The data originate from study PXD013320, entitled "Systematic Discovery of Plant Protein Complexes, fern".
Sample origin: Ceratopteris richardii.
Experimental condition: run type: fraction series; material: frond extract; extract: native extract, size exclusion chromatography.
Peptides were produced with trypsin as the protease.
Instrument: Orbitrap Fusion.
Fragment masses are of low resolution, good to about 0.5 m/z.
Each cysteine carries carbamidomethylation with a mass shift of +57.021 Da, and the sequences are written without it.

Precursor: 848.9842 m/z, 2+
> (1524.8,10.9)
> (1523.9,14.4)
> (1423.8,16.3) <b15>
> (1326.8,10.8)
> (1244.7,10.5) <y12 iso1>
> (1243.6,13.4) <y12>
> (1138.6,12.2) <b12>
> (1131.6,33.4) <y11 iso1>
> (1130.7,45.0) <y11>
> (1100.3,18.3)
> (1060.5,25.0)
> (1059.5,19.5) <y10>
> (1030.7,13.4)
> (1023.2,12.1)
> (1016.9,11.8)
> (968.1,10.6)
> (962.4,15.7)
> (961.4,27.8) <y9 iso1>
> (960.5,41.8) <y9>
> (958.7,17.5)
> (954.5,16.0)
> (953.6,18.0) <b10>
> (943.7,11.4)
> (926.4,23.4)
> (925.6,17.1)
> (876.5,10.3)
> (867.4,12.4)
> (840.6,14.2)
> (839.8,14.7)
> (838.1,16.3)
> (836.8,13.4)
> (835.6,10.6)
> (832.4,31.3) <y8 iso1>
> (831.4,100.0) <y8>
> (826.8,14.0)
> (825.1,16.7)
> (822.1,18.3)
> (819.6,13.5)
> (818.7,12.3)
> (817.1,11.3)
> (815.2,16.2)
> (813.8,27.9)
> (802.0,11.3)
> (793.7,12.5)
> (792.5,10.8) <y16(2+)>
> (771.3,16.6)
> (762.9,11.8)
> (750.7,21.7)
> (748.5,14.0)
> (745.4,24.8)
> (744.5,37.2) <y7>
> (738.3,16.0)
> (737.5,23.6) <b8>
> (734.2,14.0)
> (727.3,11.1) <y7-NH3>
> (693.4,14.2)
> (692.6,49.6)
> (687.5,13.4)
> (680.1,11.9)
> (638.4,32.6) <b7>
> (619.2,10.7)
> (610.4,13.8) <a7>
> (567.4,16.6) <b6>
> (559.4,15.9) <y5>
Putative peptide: LVAGLLAVESGQDAVVR
Probability: 0.99
PTMs: none
Calculated monoisotopic mass: 1695.9519 Da
Matched intensity: 43%
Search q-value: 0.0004
From protein: Desiccation-related protein PCC13-62 (KP509_19G026500, A0A8T2SMW8)
Protein positions: 210-226
Species: Ceratopteris richardii
Neutral mass: 1695.954 Da
Residues the ladder does not order: V2-L5, G11-Q12, D13-V15, V16-R17